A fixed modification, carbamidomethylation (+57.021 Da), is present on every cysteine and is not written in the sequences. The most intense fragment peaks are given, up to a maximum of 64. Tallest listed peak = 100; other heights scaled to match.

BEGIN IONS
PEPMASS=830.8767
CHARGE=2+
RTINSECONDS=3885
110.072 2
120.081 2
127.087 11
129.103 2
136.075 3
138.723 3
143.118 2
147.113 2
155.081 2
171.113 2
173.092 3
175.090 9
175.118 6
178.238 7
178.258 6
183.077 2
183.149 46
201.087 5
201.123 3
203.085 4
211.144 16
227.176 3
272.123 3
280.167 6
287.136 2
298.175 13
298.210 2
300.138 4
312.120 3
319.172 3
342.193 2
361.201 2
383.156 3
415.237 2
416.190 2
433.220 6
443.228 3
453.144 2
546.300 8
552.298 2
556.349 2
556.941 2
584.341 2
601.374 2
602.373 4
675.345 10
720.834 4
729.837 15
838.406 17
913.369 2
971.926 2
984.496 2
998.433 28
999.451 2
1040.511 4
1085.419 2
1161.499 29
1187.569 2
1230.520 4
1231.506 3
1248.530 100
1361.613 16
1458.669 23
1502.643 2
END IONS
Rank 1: AMPISYCYEINGSR
How sure: 99%
Modifications: only the fixed ones; Calculated mass: 1659.7385 Da; Matched intensity: 78%; Backbone bonds with an ion: 11 of 13; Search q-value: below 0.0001
Peak annotations: y1 at 175.118, y3 at 319.172, y4 at 433.220, y5 at 546.300, y6 at 675.345, y7 at 838.406, y8 at 998.433, y9 at 1161.499, y10 at 1248.530, y11 at 1361.613, y12 at 1458.669, y12(2+) at 729.837, b2 at 203.085, b3 at 300.138, y4-17 at 416.190, y10-18 at 1230.520, y10-17 at 1231.506, y12-18(2+) at 720.834, a2 at 175.090, int. PI-28 at 183.149, int. IS at 201.123, int. PI at 211.144, int. PIS-18 at 280.167, int. PIS at 298.175, int. CYE at 453.144, imm(Y) at 136.075

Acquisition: Derived from Moorella thermoacetica ATCC 39073. Experimental condition: strain: ATCC 39073. Proteins were cut into peptides with trypsin. Acquisition details: instrument Orbitrap Fusion Lumos, fragmentation HCD.